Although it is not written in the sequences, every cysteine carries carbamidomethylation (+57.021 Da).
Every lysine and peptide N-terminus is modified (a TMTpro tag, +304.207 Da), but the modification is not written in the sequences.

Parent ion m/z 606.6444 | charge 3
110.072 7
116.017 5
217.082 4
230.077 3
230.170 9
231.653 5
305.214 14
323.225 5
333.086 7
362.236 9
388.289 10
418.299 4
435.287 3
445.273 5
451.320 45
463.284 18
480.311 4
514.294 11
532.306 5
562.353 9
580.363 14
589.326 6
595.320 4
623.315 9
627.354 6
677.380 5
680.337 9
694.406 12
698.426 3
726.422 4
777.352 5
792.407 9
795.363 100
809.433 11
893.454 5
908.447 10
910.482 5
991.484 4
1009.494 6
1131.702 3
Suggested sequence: GTCGDLTN[Deamidated]NEK [95%]
Modified residues: deamidation on N8 | Calculated monoisotopic mass: 1816.9122 Da | Mass error: -0.5 ppm | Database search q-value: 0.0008 | Species: Python bivittatus | Precursor neutral mass: 1816.911 Da | Order not shown by the fragments: none
Peak labels: 795.36 -> b5; 451.32 -> y1; 463.28 -> b2; 580.36 -> y2; 305.21 -> cleaved tag; 694.41 -> y3; 809.43 -> y4; 908.45 -> b6; 562.35 -> y2-18; 792.41 -> y4-17; 680.34 -> b4; 623.32 -> b3; 362.24 -> b1; 333.09 -> internal CGD; 1009.49 -> b7; 677.38 -> y3-17; 777.35 -> b5-18; 445.27 -> b2-18; 893.45 -> y5-17; 910.48 -> y5; 991.48 -> b7-18; 217.08 -> internal TN[Deamidated]; 595.32 -> a3; 435.29 -> a2; 230.08 -> internal N[Deamidated]N

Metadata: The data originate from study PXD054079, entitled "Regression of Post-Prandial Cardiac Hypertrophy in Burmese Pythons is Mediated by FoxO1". The biological source of the sample is Python bivittatus. Conditions of this sample: material: heart ventricle tissue; mixed: pooled feeding timepoints (TMT multiplex). Proteins were cut into peptides with trypsin. Spectrometer: Q Exactive HF-X. Fragment peaks have been charge-reduced to 1+ wherever their charge could be determined.